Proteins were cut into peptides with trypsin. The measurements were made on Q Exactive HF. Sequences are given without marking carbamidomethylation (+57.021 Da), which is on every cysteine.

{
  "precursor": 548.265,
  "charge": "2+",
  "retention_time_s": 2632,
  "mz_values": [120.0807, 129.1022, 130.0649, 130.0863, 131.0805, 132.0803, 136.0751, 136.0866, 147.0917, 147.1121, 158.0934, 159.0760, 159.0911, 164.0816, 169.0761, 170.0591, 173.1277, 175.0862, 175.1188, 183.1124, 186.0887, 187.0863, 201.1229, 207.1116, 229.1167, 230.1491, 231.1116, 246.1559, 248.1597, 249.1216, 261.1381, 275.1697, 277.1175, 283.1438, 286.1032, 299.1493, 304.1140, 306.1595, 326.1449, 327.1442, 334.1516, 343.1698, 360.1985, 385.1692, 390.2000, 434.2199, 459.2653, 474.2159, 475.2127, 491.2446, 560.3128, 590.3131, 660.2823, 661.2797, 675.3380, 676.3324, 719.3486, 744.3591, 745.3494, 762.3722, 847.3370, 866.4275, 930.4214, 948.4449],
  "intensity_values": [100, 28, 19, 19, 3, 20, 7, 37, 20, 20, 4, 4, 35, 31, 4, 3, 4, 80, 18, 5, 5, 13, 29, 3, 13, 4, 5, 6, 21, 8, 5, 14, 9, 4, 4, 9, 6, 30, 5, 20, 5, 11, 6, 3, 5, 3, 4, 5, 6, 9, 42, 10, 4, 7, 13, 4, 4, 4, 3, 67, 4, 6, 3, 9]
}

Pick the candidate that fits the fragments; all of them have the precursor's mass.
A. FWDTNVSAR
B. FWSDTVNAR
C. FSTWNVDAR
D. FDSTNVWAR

FWSDTVNAR, choice B. How many b and y ions match? 5 for A, 9 for B, 3 for C and 3 for D.

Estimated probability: 0.99
Matched peaks: imm F = 120.0807; y1-NH3 = 158.0934; imm W = 159.0911; y1 = 175.1188; y2 = 246.1559; internal SDT-H2O = 286.1032; internal SDT = 304.1140; a2 = 306.1595; b2 = 334.1516; y3-NH3 = 343.1698; y3 = 360.1985; y4 = 459.2653; y5 = 560.3128; y6 = 675.3380; y7-H2O = 744.3591; y7-NH3 = 745.3494; y7 = 762.3722; y8 = 948.4449
Likely co-fragmented peptide: VEFEVTDGAK (2+, m/z 547.77): y1 = 147.1121; b2 = 229.1167; y3 = 275.1697; y4 = 390.2000; y5 = 491.2446; y6 = 590.3131; y8 = 866.4275